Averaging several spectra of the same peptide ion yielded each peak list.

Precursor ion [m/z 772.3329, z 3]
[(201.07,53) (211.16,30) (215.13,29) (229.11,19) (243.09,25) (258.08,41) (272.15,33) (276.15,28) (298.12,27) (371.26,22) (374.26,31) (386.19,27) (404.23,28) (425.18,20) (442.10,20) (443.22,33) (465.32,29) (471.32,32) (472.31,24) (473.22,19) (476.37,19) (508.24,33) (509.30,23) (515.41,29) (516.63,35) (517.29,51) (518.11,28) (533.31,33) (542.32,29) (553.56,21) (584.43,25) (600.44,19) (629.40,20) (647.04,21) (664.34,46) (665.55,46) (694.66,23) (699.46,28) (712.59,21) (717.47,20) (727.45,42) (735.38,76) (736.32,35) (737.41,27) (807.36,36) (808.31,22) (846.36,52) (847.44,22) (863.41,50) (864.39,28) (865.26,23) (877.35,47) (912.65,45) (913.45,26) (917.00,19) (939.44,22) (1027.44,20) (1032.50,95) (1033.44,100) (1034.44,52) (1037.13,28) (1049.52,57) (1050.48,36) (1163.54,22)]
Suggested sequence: EMN(deam)IADYDAELWQAMEQEK, high, 90%
Modifications: deamidation on N3; Bond coverage: 7 of 18; Protein: Serine hydroxymethyltransferase (glyA, P0A825); Position in protein: 5-23; Residues whose order the peaks leave open: E1-L11, E18-K19
Ions assigned:
[(201.07,53) [none] (211.16,30) [none] (215.13,29) [none] (229.11,19) [none] (243.09,25) [b2-H2O] (258.08,41) [none] (272.15,33) [none] (276.15,28) [y2] (298.12,27) [none] (371.26,22) [none] (374.26,31) [none] (386.19,27) [y3-H2O] (404.23,28) [y3] (425.18,20) [none] (442.10,20) [none] (443.22,33) [none] (465.32,29) [none] (471.32,32) [none] (472.31,24) [none] (473.22,19) [none] (476.37,19) [none] (508.24,33) [none] (509.30,23) [none] (515.41,29) [none] (516.63,35) [none] (517.29,51) [none] (518.11,28) [none] (533.31,33) [y4] (542.32,29) [b5-H2O] (553.56,21) [none] (584.43,25) [none] (600.44,19) [none] (629.40,20) [none] (647.04,21) [none] (664.34,46) [y5] (665.55,46) [none] (694.66,23) [none] (699.46,28) [none] (712.59,21) [none] (717.47,20) [none] (727.45,42) [none] (735.38,76) [y6] (736.32,35) [y6 isotope] (737.41,27) [none] (807.36,36) [none] (808.31,22) [none] (846.36,52) [none] (847.44,22) [none] (863.41,50) [y7] (864.39,28) [y7 isotope] (865.26,23) [none] (877.35,47) [none] (912.65,45) [none] (913.45,26) [none] (917.00,19) [none] (939.44,22) [none] (1027.44,20) [none] (1032.50,95) [none] (1033.44,100) [none] (1034.44,52) [none] (1037.13,28) [none] (1049.52,57) [y8] (1050.48,36) [y8 isotope] (1163.54,22) [none]]

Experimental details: Source organism: Escherichia coli. MS2 fragmentation method: HCD. Expect fragment mass errors of up to 0.5 m/z.